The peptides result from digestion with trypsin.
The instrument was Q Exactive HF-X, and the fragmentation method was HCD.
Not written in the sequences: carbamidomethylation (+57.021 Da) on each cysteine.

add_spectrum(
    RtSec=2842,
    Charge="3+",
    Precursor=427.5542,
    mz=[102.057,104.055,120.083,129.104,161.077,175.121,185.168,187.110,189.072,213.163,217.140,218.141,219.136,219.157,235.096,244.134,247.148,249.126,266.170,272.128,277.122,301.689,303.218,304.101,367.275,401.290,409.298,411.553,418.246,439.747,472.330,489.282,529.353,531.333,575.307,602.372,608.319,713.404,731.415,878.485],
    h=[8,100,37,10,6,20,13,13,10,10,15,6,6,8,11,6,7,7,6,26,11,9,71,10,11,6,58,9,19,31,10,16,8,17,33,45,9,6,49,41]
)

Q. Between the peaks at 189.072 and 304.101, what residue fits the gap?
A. Here the gap is 115.029, a match for aspartate (D) with its residue mass of 115.027.

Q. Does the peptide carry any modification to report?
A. The answer is no.

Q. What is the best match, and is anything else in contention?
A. MGDVFEALDKR, very strong, 99%

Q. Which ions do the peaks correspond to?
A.
- Imm-E, 102.057
- Imm-M, 104.055
- Imm-F, 120.083
- a2, 161.077
- y1, 175.121
- b2, 189.072
- internal-DK, 244.134
- internal-VF, 247.148
- internal-FE-CO, 249.126
- y4++, 266.170
- internal-GDV, 272.128
- internal-FE, 277.122
- y5++, 301.689
- y2, 303.218
- b3, 304.101
- y3, 418.246
- y7++, 439.747
- y8++, 489.282
- y4, 531.333
- y10++, 575.307
- y5, 602.372
- y6-H2O, 713.404
- y6, 731.415
- y7, 878.485

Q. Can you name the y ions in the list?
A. y1, y2, y3, y4, y5, y6, y7, y8 and y10.

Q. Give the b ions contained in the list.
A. b2 and b3.

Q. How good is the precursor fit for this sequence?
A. Error in ppm: +13.8 (calculated m/z 427.5483).

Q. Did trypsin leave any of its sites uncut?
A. 1 left uncut: after K10.